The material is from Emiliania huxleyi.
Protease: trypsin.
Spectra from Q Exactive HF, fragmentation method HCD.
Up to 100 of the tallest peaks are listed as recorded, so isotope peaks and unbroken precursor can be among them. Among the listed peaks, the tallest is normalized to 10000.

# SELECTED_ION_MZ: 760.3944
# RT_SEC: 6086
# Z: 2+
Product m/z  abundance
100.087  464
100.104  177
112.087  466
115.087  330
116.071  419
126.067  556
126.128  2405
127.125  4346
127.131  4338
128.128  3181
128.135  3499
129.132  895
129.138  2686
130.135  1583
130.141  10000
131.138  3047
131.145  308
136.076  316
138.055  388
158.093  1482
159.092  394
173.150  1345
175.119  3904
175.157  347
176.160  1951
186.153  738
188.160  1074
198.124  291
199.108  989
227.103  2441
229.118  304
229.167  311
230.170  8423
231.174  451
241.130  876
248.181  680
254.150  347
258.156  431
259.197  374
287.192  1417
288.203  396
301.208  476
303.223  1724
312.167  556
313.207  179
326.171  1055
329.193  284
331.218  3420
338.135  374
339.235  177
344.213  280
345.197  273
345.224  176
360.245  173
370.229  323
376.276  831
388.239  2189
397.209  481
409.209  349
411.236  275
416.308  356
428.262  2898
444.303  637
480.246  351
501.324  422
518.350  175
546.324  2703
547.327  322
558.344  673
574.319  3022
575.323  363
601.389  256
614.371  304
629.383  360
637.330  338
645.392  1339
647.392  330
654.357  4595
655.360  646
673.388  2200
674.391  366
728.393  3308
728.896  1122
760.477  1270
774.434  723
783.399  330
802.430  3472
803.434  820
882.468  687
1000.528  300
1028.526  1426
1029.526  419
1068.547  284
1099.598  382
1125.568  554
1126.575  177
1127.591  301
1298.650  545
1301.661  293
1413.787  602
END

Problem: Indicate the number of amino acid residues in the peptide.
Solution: Its length is 11 residues.

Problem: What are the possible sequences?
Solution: [TMT6plex]-TGWVEPEVAM[Oxidation]R
Match confidence: 0.99

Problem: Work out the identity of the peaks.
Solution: imm R-NH3 at 112.09, reporter ion at 126.13, reporter ion at 127.13, reporter ion at 127.13, reporter ion at 128.13, reporter ion at 128.14, reporter ion at 129.13, reporter ion at 129.14, reporter ion at 130.14, reporter ion at 130.14, reporter ion at 131.14, reporter ion at 131.15, y1-NH3 at 158.09, imm W at 159.09, y1 at 175.12, cleaved tag at 230.17, cleaved tag iso1 at 231.17, y2-CH4SO at 258.16, a1 at 303.22, internal-VEP at 326.17, y3-CH4SO at 329.19, b1 at 331.22, a2 at 360.25, b2-H2O at 370.23, b2 at 388.24, internal-PEVA at 397.21, y4-CH4SO at 428.26, a3 at 546.32, a3 iso1 at 547.33, b3 at 574.32, b3 iso1 at 575.32, a4 at 645.39, y6-CH4SO at 654.36, y6-CH4SO iso1 at 655.36, b4 at 673.39, b4 iso1 at 674.39, precursor-CH4SO++ at 728.39, precursor-CH4SO++ iso1 at 728.90, a5 at 774.43, y7-CH4SO at 783.40, b5 at 802.43, b5 iso1 at 803.43, y8-CH4SO at 882.47, a7 at 1000.53, b7 at 1028.53, b7 iso1 at 1029.53, y9-CH4SO at 1068.55, a8 at 1099.60, y10-CH4SO at 1125.57, y10-CH4SO iso1 at 1126.58, b8 at 1127.59